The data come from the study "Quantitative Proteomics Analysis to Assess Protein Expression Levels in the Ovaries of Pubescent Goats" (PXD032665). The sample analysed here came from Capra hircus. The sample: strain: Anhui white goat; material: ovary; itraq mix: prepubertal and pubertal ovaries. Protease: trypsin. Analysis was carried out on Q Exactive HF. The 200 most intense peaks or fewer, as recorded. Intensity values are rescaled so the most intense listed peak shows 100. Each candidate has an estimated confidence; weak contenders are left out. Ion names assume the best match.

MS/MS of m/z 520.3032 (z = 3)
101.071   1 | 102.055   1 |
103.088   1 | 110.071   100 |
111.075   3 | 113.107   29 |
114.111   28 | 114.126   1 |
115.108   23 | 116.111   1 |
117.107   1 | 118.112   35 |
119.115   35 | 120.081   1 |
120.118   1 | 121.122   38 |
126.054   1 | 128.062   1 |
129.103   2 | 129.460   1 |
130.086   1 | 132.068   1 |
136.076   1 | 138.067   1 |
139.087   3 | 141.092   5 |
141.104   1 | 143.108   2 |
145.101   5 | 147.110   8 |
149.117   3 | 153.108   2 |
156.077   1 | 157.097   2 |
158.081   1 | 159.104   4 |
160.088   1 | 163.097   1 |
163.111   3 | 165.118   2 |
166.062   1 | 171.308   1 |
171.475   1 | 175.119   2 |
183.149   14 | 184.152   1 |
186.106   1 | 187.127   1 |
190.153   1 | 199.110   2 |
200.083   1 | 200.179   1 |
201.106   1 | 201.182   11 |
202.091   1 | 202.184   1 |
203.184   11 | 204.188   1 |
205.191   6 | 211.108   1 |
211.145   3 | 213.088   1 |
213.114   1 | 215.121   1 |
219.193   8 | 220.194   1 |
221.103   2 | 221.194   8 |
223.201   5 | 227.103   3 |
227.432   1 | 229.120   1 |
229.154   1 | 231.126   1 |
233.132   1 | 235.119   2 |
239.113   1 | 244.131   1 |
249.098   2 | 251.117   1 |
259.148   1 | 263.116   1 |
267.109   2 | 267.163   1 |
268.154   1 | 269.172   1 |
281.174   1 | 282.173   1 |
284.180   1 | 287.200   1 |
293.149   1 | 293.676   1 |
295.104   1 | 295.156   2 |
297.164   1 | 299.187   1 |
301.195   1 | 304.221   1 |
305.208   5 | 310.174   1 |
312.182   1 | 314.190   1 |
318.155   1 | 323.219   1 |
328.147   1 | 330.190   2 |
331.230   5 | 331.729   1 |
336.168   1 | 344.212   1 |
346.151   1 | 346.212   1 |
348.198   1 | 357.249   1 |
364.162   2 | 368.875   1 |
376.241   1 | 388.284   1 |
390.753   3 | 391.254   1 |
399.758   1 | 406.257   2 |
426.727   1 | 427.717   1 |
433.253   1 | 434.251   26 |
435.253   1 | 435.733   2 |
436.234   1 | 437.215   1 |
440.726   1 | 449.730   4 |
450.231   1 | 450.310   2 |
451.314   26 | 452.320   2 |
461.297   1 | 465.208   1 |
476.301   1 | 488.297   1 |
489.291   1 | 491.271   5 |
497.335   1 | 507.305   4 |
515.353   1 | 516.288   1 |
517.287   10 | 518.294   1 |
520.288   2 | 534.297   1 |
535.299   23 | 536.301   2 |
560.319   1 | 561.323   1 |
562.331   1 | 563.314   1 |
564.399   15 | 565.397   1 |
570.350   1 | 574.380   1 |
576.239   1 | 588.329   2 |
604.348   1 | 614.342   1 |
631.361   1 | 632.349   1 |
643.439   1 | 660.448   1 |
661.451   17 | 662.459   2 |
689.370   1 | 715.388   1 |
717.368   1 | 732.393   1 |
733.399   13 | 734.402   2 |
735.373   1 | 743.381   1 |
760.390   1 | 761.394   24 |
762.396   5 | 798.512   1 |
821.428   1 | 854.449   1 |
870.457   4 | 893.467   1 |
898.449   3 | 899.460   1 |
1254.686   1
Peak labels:
y1 +K(+304.21)	451.314
y2 +L	564.399
y3 +P	661.451
y3^2	331.230
y4 +H	798.512
y4^2	399.758
b1 +(+304.21)-E	434.251
b2 +T	535.299
b3 +P	632.349
b4 +E	761.394
b5 +H	898.449
b5^2	449.730
y3-H2O	643.439
b2-H2O	517.287
b3-H2O	614.342
b4-H2O	743.381
b5-H2O^2	440.726
a1	406.257
a2	507.305
a4	733.399
a5	870.457
internal PL-CO	183.149
internal PL	211.145
internal PE	227.103
internal HP	235.119
internal EH-CO	239.113
internal EH-H2O	249.098
internal EH	267.109
internal TPE	328.147
internal PEH-H2O	346.151
internal HPL	348.198
internal PEH	364.162
internal TPEH	465.208
immonium E	102.055
immonium H	110.071
intact tag	305.208
reporter	113.107
reporter	114.111
reporter	115.108
reporter	116.111
reporter	117.107
reporter	118.112
reporter	119.115
reporter	120.118
reporter	121.122
immonium H iso1	111.075
internal PL-CO iso1	184.152
y3^2 iso1	331.729
b1 iso1	435.253
b5^2 iso1	450.231
y1 iso1	452.320
b2-H2O iso1	518.294
b2 iso1	536.301
y2 iso1	565.397
y3 iso1	662.459
a4 iso1	734.402
b4 iso1	762.396
b5 iso1	899.460
Candidates, best first:
#1 (+304.21)-ETPEHPLK(+304.21) (confidence 99%)
PTMs: an iTRAQ 8-plex tag on the N-terminus and an iTRAQ 8-plex tag on K8
Molecular formula: C56[13C]14H115N17[15N]2O20
Bonds covered: 7 of 7
Measured neutral mass: 1557.888 Da